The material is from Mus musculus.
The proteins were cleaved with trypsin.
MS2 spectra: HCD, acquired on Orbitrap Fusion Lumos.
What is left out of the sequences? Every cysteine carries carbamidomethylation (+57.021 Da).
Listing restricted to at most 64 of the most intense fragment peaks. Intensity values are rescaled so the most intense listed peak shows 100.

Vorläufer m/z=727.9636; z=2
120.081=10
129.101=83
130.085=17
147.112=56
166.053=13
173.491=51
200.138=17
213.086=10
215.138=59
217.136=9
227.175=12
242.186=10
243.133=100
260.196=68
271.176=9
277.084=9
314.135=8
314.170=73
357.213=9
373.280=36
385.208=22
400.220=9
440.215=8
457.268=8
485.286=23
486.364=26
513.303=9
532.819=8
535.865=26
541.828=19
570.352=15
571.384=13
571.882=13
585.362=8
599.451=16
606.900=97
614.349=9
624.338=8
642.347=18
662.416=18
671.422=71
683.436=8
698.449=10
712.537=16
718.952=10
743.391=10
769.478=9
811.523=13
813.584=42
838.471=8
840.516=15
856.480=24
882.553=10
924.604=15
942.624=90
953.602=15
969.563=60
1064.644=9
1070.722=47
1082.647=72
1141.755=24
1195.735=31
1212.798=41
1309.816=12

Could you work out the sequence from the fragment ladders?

The precursor m/z of 727.9636 at charge 2+ translates to a neutral mass of 1453.913 Da.

y series, C-terminal end first, starting from the mass of water plus a proton (19.018):
y1 147.112: +128.094 = K
y2 260.196: +113.084 = L/I
y3 373.280: +113.084 = L/I
y4 486.364: +113.084 = L/I
y5 599.451: +113.087 = L/I
y6 712.537: +113.086 = L/I
y7 813.584: +101.047 = T
y8 942.624: +129.040 = E
y9 1070.722: +128.098 = K
y10 1141.755: +71.033 = A
y11 1212.798: +71.043 = A
From the last y ion to the whole peptide (MH+): 242.12 = perhaps E + L/I, or K + N (order unknown)

b ladder as read from the N-terminus, with a proton (1.007) as the base:
b2 243.133: +242.126 = perhaps E + L/I, or K + N (order unknown)
b3 314.170: +71.037 = A
b4 385.208: +71.038 = A
b5 513.303: +128.095 = K
b6 642.347: +129.044 = E
b7 743.391: +101.044 = T
b8 856.480: +113.089 = L/I
b9 969.563: +113.083 = L/I
b10 1082.647: +113.084 = L/I
b11 1195.735: +113.088 = L/I
Remainder from the last b ion to MH+ minus water: 241.17 = perhaps K + L/I (order unknown)

Reading, N- to C-terminus: <242.126>AAKETLLLLLK (unresolved stretches are given as masses). L is written for L/I.

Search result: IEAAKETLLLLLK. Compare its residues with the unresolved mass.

Gap 242.126 -> IE (242.127)
The peptide's calculated mass is 1453.912 Da.

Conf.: 0.99
Interpreted peaks: y1 at 147.112 | y2 at 260.196 | y3 at 373.280 | y4 at 486.364 | y5 at 599.451 | y6 at 712.537 | y7 at 813.584 | y8 at 942.624 | y9 at 1070.722 | y9++ at 535.865 | y10 at 1141.755 | y10++ at 571.384 | y11 at 1212.798 | y11++ at 606.900 | y12++ at 671.422 | b2 at 243.133 | b3 at 314.170 | b4 at 385.208 | b5 at 513.303 | b6 at 642.347 | b7 at 743.391 | b8 at 856.480 | b9 at 969.563 | b9++ at 485.286 | b10 at 1082.647 | b10++ at 541.828 | b11 at 1195.735 | y1-H2O at 129.101 | y1-NH3 at 130.085 | y2-H2O at 242.186 | y8-H2O at 924.604 | y12-H2O++ at 662.416 | b6-H2O at 624.338 | b8-H2O at 838.471 | b10-H2O at 1064.644 | b10-H2O++ at 532.819 | a2 at 215.138 | a4 at 357.213 | a6 at 614.349 | precursor-H2O++ at 718.952 | AK internal at 200.138 | LL internal at 227.175 | AAK internal at 271.176 | EAAK internal at 400.220 | ETLL internal at 457.268 | y10++ 13C at 571.882